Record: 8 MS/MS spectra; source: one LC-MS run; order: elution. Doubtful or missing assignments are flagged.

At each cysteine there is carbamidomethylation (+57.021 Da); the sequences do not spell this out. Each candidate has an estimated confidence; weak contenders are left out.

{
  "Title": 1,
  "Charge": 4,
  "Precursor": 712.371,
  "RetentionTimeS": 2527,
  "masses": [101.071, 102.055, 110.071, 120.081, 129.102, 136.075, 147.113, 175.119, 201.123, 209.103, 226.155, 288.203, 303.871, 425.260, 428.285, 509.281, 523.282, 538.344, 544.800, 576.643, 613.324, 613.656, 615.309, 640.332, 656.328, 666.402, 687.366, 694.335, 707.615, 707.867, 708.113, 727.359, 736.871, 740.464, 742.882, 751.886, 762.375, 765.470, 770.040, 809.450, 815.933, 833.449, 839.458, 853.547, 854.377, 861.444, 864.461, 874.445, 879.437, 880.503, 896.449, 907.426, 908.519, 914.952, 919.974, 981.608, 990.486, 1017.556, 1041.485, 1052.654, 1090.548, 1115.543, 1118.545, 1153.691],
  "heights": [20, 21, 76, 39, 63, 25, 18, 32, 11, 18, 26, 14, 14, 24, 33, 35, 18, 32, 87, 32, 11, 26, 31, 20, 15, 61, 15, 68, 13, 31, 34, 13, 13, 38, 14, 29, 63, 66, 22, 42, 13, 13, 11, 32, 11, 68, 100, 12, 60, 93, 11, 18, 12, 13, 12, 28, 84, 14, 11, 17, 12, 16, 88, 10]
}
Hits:
1) SRELEFVEQPKELGDAHDVQIHLR picked at isotope +1 [0.99]
Calculated mass: 2844.4519 Da; Backbone bonds with an ion: 17 of 23; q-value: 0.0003; Protein: Coiled-coil domain-containing protein 141 (CCDC141, Q6ZP82); Residues: 805-828; Stretches of unproven order: S1-E5, L13-D15
Ions assigned:
m/z 101.071: Q immonium
m/z 102.055: E immonium
m/z 110.071: H immonium
m/z 120.081: F immonium
m/z 175.119: y1
m/z 209.103: internal AH
m/z 226.155: internal PK
m/z 288.203: y2
m/z 425.260: y3
m/z 509.281: y8²⁺
m/z 538.344: y4
m/z 544.800: y9²⁺
m/z 576.643: y15³⁺
m/z 615.309: b5
m/z 640.332: internal PKELGD
m/z 666.402: y5
m/z 687.366: y12²⁺
m/z 694.335: b18³⁺
m/z 707.615: precursor-H2O⁴⁺
m/z 707.867: precursor-NH3⁴⁺
m/z 708.113: precursor-NH3⁴⁺+i
m/z 727.359: b19³⁺
m/z 736.871: b12²⁺
m/z 742.882: y13-H2O²⁺
m/z 751.886: y13²⁺
m/z 762.375: b6
m/z 765.470: y6
m/z 770.040: b20³⁺
m/z 815.933: y14²⁺
m/z 833.449: a7
m/z 861.444: b7
m/z 864.461: y15²⁺
m/z 879.437: b15²⁺
m/z 880.503: y7
m/z 914.952: b16²⁺
m/z 919.974: y16-NH3²⁺
m/z 990.486: b8
m/z 1017.556: y8
m/z 1090.548: a9
m/z 1118.545: b9

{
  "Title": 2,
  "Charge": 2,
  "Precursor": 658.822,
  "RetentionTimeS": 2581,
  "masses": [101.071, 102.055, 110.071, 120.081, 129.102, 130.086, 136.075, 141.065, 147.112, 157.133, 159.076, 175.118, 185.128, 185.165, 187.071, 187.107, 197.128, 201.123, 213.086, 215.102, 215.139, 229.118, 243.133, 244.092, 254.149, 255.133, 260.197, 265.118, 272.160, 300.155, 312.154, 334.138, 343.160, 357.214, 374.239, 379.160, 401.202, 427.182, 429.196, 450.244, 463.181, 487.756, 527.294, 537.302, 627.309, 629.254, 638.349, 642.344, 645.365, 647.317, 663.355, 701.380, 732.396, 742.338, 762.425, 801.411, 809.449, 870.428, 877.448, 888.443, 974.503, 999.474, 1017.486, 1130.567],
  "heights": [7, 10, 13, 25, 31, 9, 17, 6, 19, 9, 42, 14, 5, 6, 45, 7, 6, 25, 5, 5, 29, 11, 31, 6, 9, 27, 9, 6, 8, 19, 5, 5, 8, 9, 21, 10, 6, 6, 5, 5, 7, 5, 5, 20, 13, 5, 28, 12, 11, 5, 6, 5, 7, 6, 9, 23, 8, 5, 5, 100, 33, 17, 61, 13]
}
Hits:
1) N(+0.98)ALESYTYNIK [0.98]
Calculated mass: 1315.6296 Da; Backbone bonds with an ion: 9 of 10; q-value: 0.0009; Protein: Heat shock-related 70 kDa protein 2 (HSPA2, P54652); Residues: 543-553; Stretches of unproven order: N1-A2
Ions assigned:
m/z 102.055: E immonium
m/z 129.102: y1-H2O
m/z 130.086: y1-NH3
m/z 136.075: Y immonium
m/z 147.112: y1
m/z 157.133: internal AL-CO
m/z 159.076: a2
m/z 185.128: internal AL
m/z 187.071: b2
m/z 215.139: internal LE-CO
m/z 243.133: internal LE
m/z 260.197: y2
m/z 265.118: internal YT
m/z 272.160: a3
m/z 300.155: b3
m/z 357.214: y3-NH3
m/z 374.239: y3
m/z 379.160: internal TYN
m/z 401.202: a4
m/z 429.196: b4
m/z 537.302: y4
m/z 638.349: y5
m/z 801.411: y6
m/z 870.428: y7-H2O
m/z 888.443: y7
m/z 999.474: y8-H2O
m/z 1017.486: y8
m/z 1130.567: y9

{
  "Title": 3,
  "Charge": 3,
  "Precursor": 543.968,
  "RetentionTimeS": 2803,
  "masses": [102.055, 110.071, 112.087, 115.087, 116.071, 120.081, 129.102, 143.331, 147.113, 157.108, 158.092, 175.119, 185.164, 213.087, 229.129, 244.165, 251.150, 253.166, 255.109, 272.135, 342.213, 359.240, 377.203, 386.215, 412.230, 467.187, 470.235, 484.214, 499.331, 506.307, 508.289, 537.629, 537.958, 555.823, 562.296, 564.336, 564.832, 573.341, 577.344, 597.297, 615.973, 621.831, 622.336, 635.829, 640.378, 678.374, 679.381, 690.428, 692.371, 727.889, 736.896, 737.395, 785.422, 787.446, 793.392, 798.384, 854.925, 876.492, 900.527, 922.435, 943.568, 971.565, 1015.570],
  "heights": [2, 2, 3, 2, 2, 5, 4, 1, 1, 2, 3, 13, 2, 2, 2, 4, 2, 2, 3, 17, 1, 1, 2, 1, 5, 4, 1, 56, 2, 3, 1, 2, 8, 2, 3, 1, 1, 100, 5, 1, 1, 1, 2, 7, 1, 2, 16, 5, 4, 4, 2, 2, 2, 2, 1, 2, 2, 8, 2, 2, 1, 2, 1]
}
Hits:
1) RDPDLRGELAFLAR picked at isotope +1 [0.99]
Calculated mass: 1627.8794 Da; Backbone bonds with an ion: 11 of 13; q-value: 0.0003; Protein: Isoform PR72 of Serine/threonine-protein phosphatase 2A regulatory subunit B'' subunit alpha (PPP2R3A, Q06190-2); Residues: 10-23; Stretches of unproven order: P3-D4, G7-E8
Ions assigned:
m/z 102.055: E immonium
m/z 112.087: R-NH3 immonium
m/z 120.081: F immonium
m/z 157.108: y1-H2O
m/z 158.092: y1-NH3
m/z 175.119: y1
m/z 213.087: internal DP
m/z 229.129: y2-NH3
m/z 255.109: b2-NH3
m/z 272.135: b2
m/z 342.213: y3-NH3
m/z 359.240: y3
m/z 377.203: b6²⁺
m/z 467.187: b4-NH3
m/z 470.235: b8²⁺
m/z 484.214: b4
m/z 506.307: y4
m/z 508.289: y9-NH3²⁺
m/z 537.629: precursor-H2O³⁺
m/z 537.958: precursor-NH3³⁺
m/z 562.296: b10²⁺
m/z 564.336: y10-H2O²⁺
m/z 564.832: y10-NH3²⁺
m/z 573.341: y10²⁺
m/z 577.344: y5
m/z 597.297: b5
m/z 622.336: y11-NH3²⁺
m/z 635.829: b11²⁺
m/z 679.381: y12²⁺
m/z 690.428: y6
m/z 692.371: b12²⁺
m/z 727.889: b13²⁺
m/z 736.896: y13²⁺
m/z 737.395: y13²⁺+i
m/z 793.392: b7-NH3
m/z 876.492: y8
m/z 922.435: b8-NH3
m/z 1015.570: y9-NH3

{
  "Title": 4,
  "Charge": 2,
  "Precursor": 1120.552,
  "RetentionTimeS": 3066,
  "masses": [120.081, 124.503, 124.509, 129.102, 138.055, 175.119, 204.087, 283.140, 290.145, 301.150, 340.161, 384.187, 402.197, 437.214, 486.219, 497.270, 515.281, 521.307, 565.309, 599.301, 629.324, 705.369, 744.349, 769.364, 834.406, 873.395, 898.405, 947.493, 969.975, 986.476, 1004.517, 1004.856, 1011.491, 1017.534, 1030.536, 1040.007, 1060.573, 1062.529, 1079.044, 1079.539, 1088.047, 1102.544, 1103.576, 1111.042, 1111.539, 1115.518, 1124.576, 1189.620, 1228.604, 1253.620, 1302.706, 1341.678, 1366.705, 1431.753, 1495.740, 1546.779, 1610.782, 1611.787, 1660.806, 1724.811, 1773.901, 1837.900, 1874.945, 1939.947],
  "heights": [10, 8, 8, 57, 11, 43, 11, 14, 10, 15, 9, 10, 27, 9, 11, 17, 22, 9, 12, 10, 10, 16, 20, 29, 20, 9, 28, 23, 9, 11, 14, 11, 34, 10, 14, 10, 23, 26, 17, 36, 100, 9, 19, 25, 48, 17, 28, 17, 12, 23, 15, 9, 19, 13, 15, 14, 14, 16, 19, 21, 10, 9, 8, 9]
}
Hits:
1) DGKTLNDELEIIEGM(+15.99)KFDR picked at isotope +1 [0.99]
Calculated mass: 2238.0838 Da; Backbone bonds with an ion: 16 of 18; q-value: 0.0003; Protein: 60 kDa heat shock protein, mitochondrial (HSPD1, P10809); Residues: 203-221; Stretches of unproven order: G2-K3, G14-M15
Ions assigned:
m/z 120.081: F immonium
m/z 175.119: y1
m/z 283.140: b3-H2O
m/z 290.145: y2
m/z 301.150: b3
m/z 384.187: b4-H2O
m/z 402.197: b4
m/z 437.214: y3
m/z 497.270: b5-H2O
m/z 515.281: b5
m/z 565.309: y4
m/z 629.324: b6
m/z 705.369: y6-CH4SO
m/z 744.349: b7
m/z 769.364: y6
m/z 834.406: y7-CH4SO
m/z 873.395: b8
m/z 898.405: y7
m/z 947.493: y8-CH4SO
m/z 969.975: y16²⁺
m/z 986.476: b9
m/z 1011.491: y8
m/z 1030.536: y18-CH4SO²⁺
m/z 1060.573: y9-CH4SO
m/z 1062.529: y18²⁺
m/z 1088.047: precursor-CH4SO²⁺
m/z 1111.042: precursor-H2O²⁺
m/z 1111.539: precursor-NH3²⁺
m/z 1115.518: b10
m/z 1124.576: y9
m/z 1189.620: y10-CH4SO
m/z 1228.604: b11
m/z 1253.620: y10
m/z 1302.706: y11-CH4SO
m/z 1341.678: b12
m/z 1366.705: y11
m/z 1431.753: y12-CH4SO
m/z 1495.740: y12
m/z 1546.779: y13-CH4SO
m/z 1610.782: y13
m/z 1611.787: y13+i
m/z 1660.806: y14-CH4SO
m/z 1724.811: y14
m/z 1773.901: y15-CH4SO
m/z 1837.900: y15
m/z 1874.945: y16-CH4SO

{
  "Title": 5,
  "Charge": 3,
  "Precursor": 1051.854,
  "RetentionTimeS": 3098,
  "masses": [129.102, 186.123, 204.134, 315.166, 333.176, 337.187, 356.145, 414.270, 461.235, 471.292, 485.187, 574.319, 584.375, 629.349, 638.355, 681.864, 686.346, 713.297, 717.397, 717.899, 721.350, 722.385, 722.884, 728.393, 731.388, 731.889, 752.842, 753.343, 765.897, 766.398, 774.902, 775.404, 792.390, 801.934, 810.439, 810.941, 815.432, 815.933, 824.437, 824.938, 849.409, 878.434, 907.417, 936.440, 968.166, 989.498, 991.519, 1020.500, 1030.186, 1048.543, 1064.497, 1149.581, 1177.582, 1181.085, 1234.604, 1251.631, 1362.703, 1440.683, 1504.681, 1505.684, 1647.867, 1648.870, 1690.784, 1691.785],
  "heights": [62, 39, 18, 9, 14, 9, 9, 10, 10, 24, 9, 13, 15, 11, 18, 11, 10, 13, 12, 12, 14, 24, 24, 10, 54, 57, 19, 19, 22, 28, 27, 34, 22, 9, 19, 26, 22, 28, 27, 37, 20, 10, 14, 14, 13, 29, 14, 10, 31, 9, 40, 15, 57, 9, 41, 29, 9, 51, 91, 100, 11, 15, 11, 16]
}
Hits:
1) ADLRETYSQLGKVSVPEEELDAM(+15.99)LQEGK picked at isotope +2 [0.99]
Calculated mass: 3150.5391 Da; Backbone bonds with an ion: 18 of 27; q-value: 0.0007; Protein: Myosin regulatory light chain 2, atrial isoform (MYL7, Q01449); Residues: 55-82; Stretches of unproven order: A1-T6, P16-E19, G27-K28
Ions assigned:
m/z 129.102: y1-H2O
m/z 186.123: y2-H2O
m/z 204.134: y2
m/z 315.166: y3-H2O
m/z 333.176: y3
m/z 356.145: internal PEE
m/z 414.270: internal KVSV
m/z 461.235: y4
m/z 485.187: internal PEEE
m/z 574.319: y5
m/z 686.346: b6
m/z 713.297: internal PEEELD
m/z 721.350: y6
m/z 722.385: b13-H2O²⁺
m/z 722.884: b13-H2O²⁺+i
m/z 728.393: y7-CH4SO
m/z 731.388: b13²⁺
m/z 731.889: b13²⁺+i
m/z 752.842: y13²⁺
m/z 753.343: y13²⁺+i
m/z 765.897: b14-H2O²⁺
m/z 766.398: b14-H2O²⁺+i
m/z 774.902: b14²⁺
m/z 775.404: b14²⁺+i
m/z 792.390: y7
m/z 815.432: b15-H2O²⁺
m/z 815.933: b15-H2O²⁺+i
m/z 824.437: b15²⁺
m/z 824.938: b15²⁺+i
m/z 849.409: b7
m/z 907.417: y8
m/z 936.440: b8
m/z 1020.500: y9
m/z 1064.497: b9
m/z 1149.581: a10
m/z 1177.582: b10
m/z 1234.604: b11
m/z 1362.703: b12
m/z 1440.683: y13-CH4SO
m/z 1504.681: y13
m/z 1505.684: y13+i
m/z 1647.867: b15
m/z 1648.870: b15+i
m/z 1690.784: y15
m/z 1691.785: y15+i

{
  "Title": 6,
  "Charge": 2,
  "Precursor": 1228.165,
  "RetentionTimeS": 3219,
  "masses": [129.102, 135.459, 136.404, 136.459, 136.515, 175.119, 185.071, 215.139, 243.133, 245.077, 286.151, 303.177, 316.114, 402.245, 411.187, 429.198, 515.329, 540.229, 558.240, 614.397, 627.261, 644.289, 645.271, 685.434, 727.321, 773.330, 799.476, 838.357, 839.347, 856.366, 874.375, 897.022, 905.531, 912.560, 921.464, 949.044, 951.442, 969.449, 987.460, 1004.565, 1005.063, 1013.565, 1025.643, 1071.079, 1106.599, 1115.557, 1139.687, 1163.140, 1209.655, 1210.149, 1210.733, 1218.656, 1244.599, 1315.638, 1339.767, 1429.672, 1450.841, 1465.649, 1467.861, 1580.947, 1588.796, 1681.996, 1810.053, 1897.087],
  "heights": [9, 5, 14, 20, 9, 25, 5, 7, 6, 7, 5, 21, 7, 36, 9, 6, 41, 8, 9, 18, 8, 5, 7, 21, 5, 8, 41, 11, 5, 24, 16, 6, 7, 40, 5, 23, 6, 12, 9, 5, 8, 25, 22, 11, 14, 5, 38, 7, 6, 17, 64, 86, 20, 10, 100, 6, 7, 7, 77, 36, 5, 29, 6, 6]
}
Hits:
1) ELADESQTLKEANLLNAVIVQR picked at isotope +1 [0.99]
Calculated mass: 2453.3126 Da; Backbone bonds with an ion: 21 of 21; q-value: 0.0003; Protein: NSFL1 cofactor p47 (NSFL1C, Q9UNZ2); Residues: 347-368; Stretches of unproven order: none
Ions assigned:
m/z 175.119: y1
m/z 215.139: a2
m/z 243.133: b2
m/z 245.077: internal DE
m/z 286.151: y2-NH3
m/z 303.177: y2
m/z 316.114: internal ADE
m/z 402.245: y3
m/z 411.187: b4-H2O
m/z 429.198: b4
m/z 515.329: y4
m/z 540.229: b5-H2O
m/z 558.240: b5
m/z 614.397: y5
m/z 627.261: b6-H2O
m/z 645.271: b6
m/z 685.434: y6
m/z 773.330: b7
m/z 799.476: y7
m/z 856.366: b8-H2O
m/z 874.375: b8
m/z 897.022: y16-NH3²⁺
m/z 905.531: y16²⁺
m/z 912.560: y8
m/z 949.044: y17²⁺
m/z 969.449: b9-H2O
m/z 987.460: b9
m/z 1004.565: y18-H2O²⁺
m/z 1005.063: y18-H2O²⁺+i
m/z 1013.565: y18²⁺
m/z 1025.643: y9
m/z 1071.079: y19²⁺
m/z 1106.599: y20²⁺
m/z 1115.557: b10
m/z 1139.687: y10
m/z 1163.140: y21²⁺
m/z 1210.733: y11
m/z 1218.656: precursor-H2O²⁺
m/z 1244.599: b11
m/z 1315.638: b12
m/z 1339.767: y12
m/z 1429.672: b13
m/z 1450.841: y13-NH3
m/z 1467.861: y13
m/z 1580.947: y14
m/z 1681.996: y15
m/z 1810.053: y16
m/z 1897.087: y17

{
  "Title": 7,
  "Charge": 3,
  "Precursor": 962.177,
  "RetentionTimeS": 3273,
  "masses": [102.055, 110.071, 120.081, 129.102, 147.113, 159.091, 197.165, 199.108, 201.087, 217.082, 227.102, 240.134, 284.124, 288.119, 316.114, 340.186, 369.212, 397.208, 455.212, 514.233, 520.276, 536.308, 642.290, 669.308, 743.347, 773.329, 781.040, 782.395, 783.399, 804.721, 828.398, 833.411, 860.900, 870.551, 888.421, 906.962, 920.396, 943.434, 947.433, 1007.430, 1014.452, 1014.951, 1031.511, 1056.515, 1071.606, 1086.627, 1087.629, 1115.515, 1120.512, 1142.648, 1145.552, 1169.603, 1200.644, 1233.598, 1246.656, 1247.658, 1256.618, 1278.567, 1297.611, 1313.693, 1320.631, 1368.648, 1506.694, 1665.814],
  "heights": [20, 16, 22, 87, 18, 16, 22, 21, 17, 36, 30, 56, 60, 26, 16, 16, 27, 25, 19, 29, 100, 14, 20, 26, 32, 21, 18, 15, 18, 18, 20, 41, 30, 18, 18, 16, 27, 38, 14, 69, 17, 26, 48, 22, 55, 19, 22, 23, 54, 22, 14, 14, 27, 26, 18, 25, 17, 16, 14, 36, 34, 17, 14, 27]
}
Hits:
1) EKPEPEQGLHPDLASLAPLEIVPFEK picked at isotope +1 [0.90]
Calculated mass: 2882.5066 Da; Backbone bonds with an ion: 7 of 25; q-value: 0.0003; Protein: Rho GTPase-activating protein 31 (ARHGAP31, Q2M1Z3); Residues: 737-762; Stretches of unproven order: E1-K2, P3-E4, P5-H10, P11-L16, P18-V22, P23-E25
Ions assigned:
m/z 102.055: a1
m/z 110.071: H immonium
m/z 120.081: F immonium
m/z 129.102: y1-H2O
m/z 147.113: y1
m/z 240.134: b2-H2O
m/z 340.186: internal PLE
m/z 369.212: internal SLAP
m/z 397.208: internal PDLA
m/z 520.276: y4
m/z 536.308: y9²⁺
m/z 906.962: b17²⁺
m/z 1071.606: y9
m/z 1142.648: y10
m/z 1145.552: b10
m/z 1200.644: y22²⁺
m/z 1313.693: y24²⁺

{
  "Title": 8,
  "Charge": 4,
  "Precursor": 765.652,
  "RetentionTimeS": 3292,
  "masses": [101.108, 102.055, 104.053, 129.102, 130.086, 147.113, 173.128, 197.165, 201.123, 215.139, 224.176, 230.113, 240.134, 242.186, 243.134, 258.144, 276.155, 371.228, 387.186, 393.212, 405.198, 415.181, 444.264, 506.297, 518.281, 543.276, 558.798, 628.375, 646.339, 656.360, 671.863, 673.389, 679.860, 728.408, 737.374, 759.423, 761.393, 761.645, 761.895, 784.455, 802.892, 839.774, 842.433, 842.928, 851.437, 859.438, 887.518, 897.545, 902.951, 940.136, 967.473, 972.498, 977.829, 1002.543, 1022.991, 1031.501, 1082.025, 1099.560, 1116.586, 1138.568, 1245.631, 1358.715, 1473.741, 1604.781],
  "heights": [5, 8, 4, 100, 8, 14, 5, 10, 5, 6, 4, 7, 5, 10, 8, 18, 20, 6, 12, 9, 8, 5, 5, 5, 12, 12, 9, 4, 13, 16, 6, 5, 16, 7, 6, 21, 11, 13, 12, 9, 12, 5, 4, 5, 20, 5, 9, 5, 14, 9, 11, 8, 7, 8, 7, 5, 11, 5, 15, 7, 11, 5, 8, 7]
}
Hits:
1) VVGW(+31.99)RSGVEKDLDEVLQTHSVFVNVSK [0.35]
Ions assigned:
m/z 101.108: K immonium
m/z 102.055: E immonium
m/z 129.102: y1-H2O
m/z 130.086: y1-NH3
m/z 147.113: y1
m/z 679.860: b12²⁺
m/z 737.374: b13²⁺
m/z 761.393: precursor-NH3⁴⁺
m/z 761.645: precursor-NH3⁴⁺+i
m/z 761.895: precursor-NH3⁴⁺+2i
m/z 842.433: b15-H2O²⁺
m/z 842.928: b15-H2O²⁺+i
m/z 851.437: b15²⁺
m/z 1245.631: b11
m/z 1358.715: b12
m/z 1473.741: b13

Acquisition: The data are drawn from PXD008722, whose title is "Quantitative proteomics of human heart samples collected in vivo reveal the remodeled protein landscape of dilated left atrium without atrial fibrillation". In terms of species, the sample is from Homo sapiens. Experimental condition: material: right atrium biopsy; clinical group: mitral valve regurgitation; fraction: 9. The peptides come from proteins digested with trypsin. MS/MS on Q Exactive, fragmentation by HCD.